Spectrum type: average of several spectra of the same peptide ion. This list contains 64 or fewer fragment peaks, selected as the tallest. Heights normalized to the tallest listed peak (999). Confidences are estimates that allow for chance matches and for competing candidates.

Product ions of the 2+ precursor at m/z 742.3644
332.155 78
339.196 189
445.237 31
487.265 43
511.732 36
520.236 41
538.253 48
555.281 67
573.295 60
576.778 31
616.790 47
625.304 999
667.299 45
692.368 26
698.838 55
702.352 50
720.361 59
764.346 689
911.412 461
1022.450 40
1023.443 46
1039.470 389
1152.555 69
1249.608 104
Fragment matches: 625.304 is y10(2+); 764.346 is y6; 911.412 is y7; 1039.470 is y8; 339.196 is internal PIQ; 1249.608 is y10; 332.155 is b3; 1152.555 is y9; 555.281 is b5-18; 573.295 is b5; 720.361 is b6; 698.838 is y11(2+); 702.352 is b6-18; 538.253 is y4; 616.790 is y10-17(2+); 1023.443 is y8-17 iso1; 667.299 is y5; 520.236 is y8(2+); 1022.450 is y8-17; 445.237 is b4; 576.778 is y9(2+); 692.368 is a6
Proposed peptide: SFPIQFPESFER (0.99)
Elemental formula: C70H98N16O20; Theoretical neutral mass: 1482.7143 Da; Intensity explained: 98%

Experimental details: Sample species: Zea mays. How were the ions fragmented? By CID.